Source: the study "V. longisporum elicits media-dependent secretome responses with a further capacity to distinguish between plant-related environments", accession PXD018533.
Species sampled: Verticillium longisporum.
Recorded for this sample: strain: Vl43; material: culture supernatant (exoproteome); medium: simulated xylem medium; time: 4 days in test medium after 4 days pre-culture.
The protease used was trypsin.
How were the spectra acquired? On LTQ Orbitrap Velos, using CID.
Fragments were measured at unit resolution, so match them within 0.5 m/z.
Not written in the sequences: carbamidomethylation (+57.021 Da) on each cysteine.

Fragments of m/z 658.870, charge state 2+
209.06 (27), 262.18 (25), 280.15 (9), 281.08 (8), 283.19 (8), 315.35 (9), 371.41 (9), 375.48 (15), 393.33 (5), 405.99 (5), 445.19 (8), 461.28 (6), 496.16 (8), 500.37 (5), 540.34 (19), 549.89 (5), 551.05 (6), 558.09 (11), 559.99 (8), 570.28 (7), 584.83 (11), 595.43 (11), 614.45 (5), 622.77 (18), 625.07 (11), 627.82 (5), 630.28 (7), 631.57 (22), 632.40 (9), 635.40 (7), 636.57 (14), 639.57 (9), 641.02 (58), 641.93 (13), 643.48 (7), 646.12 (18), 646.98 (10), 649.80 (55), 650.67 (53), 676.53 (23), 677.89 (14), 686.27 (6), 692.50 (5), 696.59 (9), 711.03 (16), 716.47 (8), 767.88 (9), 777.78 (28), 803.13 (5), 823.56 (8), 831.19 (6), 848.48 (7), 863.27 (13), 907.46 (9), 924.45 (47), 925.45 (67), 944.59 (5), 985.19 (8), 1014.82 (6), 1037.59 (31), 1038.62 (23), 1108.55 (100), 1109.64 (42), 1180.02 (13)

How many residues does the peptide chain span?
Residues: 12.

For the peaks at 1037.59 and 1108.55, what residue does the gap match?
Spacing 70.96 -> alanine (A), residue mass 71.04.

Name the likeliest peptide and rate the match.
HAALFTSTLLSR (confident)

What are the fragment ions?
676.53 → y6
924.45 → y8 +FT
1037.59 → y9 +L
1108.55 → y10 +A
209.06 → b2 +HA
280.15 → b3 +A
393.33 → b4 +L
540.34 → b5 +F
907.46 → y8-17
262.18 → y2 or b3-18
375.48 → y3 or b4-18
649.80 → parent-18(2+)
1038.62 → y9 iso1
1109.64 → y10 iso1

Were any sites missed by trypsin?
No, none.